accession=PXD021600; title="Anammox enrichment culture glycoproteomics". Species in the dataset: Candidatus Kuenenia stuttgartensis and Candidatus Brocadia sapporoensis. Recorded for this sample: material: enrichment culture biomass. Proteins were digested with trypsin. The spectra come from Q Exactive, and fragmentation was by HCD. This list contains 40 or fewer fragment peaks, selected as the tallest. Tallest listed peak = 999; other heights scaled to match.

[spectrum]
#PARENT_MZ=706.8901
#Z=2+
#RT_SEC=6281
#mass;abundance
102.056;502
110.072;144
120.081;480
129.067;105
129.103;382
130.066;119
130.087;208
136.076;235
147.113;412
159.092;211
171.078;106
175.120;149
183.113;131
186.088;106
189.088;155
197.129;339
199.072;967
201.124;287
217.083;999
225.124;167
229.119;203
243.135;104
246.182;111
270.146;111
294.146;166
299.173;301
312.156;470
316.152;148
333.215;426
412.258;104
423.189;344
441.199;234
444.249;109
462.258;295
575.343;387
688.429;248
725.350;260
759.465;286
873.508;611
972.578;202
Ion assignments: internal SE 217.083; internal SE-H2O 199.072; y8 873.508; imm. E 102.056; b3 312.156; y3 333.215; y1 147.113; y5 575.343; y1-H2O 129.103; b4-H2O 423.189; a2 197.129; internal NAL 299.173; y4 462.258; internal IS 201.124; y7 759.465; b7 725.350; y6 688.429; b4 441.199; y1-NH3 130.087; internal EV 229.119; y9 972.578; b2 225.124; b3-H2O 294.146; internal SE-CO 189.088; internal SEV 316.152; internal IS-H2O 183.113; y2 246.182; y4-H2O 444.249; internal NA 186.088; internal LE 243.135; internal NALL 412.258
Rank 1: [Gln->pyro-Glu]-QISEVNALLESVK [0.99]
Error: +6.9 ppm
Share of listed intensity explained: 85%
Species: Kuenenia stuttgartiensis
Precursor neutral mass: 1411.766 Da